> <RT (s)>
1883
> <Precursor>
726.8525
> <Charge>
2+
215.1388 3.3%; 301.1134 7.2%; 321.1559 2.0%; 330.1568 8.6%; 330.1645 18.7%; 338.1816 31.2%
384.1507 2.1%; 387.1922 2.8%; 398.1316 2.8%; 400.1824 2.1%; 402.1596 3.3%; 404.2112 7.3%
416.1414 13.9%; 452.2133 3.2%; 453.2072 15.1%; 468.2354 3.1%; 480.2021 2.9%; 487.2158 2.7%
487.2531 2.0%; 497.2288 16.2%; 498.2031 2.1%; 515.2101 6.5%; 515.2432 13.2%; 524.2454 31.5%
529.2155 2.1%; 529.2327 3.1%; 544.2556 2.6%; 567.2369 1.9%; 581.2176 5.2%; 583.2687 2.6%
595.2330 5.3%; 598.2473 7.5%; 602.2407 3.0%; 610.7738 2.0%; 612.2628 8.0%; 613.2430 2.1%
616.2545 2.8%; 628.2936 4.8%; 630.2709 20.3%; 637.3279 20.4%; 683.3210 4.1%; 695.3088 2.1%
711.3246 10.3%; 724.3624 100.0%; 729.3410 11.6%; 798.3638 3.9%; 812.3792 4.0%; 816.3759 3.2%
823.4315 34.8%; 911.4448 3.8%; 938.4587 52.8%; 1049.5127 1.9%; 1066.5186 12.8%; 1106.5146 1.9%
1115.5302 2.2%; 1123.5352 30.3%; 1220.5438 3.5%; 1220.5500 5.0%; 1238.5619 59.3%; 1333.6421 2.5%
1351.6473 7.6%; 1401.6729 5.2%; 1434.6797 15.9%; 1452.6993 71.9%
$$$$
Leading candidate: TLDGQDVSLADYR
Match confidence: 99%
Chemical formula: C61H97N17O24; Calculated monoisotopic mass: 1451.6892 Da; Error: +0.8 ppm; Share of listed intensity explained: 84%; Bonds covered: 11 of 12; From protein: Glutathione peroxidase (CCNA_01804, A0A0H3C8V1); Position in protein: 12-24; Neutral mass: 1451.690 Da
Peak labels: b2+ at 215.1388 | internal DGQ at 301.1134 | y2-NH3+ at 321.1559 | b3+ at 330.1645 | y2+ at 338.1816 | b4+ at 387.1922 | internal GQDV at 400.1824 | internal DGQD at 416.1414 | y3+ at 453.2072 | a5+ at 487.2531 | b5-H2O+ at 497.2288 | b5+ at 515.2432 | y4+ at 524.2454 | y11-H2O++ at 610.7738 | b6-H2O+ at 612.2628 | b6-NH3+ at 613.2430 | b6+ at 630.2709 | y5+ at 637.3279 | b7-H2O+ at 711.3246 | y6+ at 724.3624 | b7+ at 729.3410 | b8-H2O+ at 798.3638 | b8+ at 816.3759 | y7+ at 823.4315 | b9-H2O+ at 911.4448 | y8+ at 938.4587 | y9+ at 1066.5186 | y10-NH3+ at 1106.5146 | b11+ at 1115.5302 | y10+ at 1123.5352 | y11-H2O+ at 1220.5500 | y11+ at 1238.5619 | y12-H2O+ at 1333.6421 | y12+ at 1351.6473 | precursor+ at 1452.6993

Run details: The sample derives from Caulobacter vibrioides NA1000. Sample conditions: strain: NA1000; medium: PYE. The protein sample was treated with trypsin for digestion. Measurements were performed with timsTOF Pro as the instrument.